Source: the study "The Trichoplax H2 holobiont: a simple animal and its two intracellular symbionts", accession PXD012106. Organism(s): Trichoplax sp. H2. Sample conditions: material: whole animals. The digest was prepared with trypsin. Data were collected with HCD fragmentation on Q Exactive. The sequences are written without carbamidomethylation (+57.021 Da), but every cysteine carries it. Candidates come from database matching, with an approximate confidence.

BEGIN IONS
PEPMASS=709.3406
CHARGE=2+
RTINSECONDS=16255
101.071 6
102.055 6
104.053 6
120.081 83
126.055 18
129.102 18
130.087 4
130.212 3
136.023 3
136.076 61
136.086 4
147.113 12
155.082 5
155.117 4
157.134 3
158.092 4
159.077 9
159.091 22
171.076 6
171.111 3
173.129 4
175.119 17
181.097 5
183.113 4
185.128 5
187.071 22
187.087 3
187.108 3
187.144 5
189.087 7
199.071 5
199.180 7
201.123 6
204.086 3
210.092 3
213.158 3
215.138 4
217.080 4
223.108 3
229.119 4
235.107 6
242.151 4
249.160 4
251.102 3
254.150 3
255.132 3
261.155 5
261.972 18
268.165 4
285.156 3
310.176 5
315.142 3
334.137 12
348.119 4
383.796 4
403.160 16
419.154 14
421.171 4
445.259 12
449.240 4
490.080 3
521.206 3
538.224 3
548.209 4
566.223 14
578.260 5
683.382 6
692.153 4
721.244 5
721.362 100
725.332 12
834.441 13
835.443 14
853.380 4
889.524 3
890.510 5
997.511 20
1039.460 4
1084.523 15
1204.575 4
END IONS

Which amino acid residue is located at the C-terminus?
It is arginine (R).

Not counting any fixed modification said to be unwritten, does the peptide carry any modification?
Negative.

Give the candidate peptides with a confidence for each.
DAFSYIPFSAGSR 99%

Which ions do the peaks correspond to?
175.119: y1
721.362: y7
834.441: y8
997.511: y9
187.071: b2
334.137: b3
421.171: b4
158.092: y1-NH3
403.160: b4-H2O
566.223: b5-H2O
159.077: a2
223.108: internal SY-CO
235.107: internal FS
251.102: internal SY
120.081: imm(F)
136.076: imm(Y)

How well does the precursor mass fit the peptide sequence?
Since the calculated m/z is 709.3410, the error works out to -0.5 ppm.